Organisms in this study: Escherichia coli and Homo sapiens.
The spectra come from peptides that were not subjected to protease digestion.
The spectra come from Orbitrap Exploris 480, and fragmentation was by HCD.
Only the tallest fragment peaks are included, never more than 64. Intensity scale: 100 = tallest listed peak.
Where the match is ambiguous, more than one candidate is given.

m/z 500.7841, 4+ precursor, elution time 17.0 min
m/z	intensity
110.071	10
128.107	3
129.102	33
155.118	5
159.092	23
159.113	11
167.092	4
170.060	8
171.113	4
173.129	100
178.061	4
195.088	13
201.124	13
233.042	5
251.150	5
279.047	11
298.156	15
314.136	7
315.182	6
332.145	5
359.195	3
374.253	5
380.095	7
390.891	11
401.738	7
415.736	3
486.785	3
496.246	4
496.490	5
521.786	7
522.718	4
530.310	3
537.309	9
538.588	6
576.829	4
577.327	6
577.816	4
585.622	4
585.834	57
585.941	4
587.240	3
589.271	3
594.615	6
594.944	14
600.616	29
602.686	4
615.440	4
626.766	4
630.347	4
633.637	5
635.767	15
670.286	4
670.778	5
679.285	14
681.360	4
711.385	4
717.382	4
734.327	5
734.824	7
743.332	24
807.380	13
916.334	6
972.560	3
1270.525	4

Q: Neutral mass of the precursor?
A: Result 1999.107 Da; calc: (m/z − 1.00728) × 4.

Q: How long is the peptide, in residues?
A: A total of 18 residues.

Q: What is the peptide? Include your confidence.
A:
1. GHHLGKSIPTDNQIKARK (confident)

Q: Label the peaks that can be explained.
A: 110.071 is H immonium; 129.102 is y1-H2O; 167.092 is a2; 195.088 is b2; 314.136 is b3-H2O; 332.145 is b3; 359.195 is b7 2+; 374.253 is y3; 390.891 is y10 3+; 415.736 is b8 2+; 486.785 is y8 2+; 537.309 is y9 2+; 576.829 is y10-H2O 2+; 577.327 is y10-NH3 2+; 585.834 is y10 2+; 602.686 is y16 3+; 630.347 is b6; 717.382 is b7; 972.560 is y8

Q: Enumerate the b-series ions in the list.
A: b2, b3, b6, b7 and b8.

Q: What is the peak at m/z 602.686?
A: Ion y16 3+ is the peak at m/z 602.686: the last 16 residues (HLGKSIPTDNQIKARK), charge 3+.

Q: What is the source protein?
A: NAD(P)H dehydrogenase [quinone] 1 (NQO1, P15559, Homo sapiens), residues 257 to 274.

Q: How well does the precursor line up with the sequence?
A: From the calculated m/z, 500.7842, an error of -0.1 ppm follows.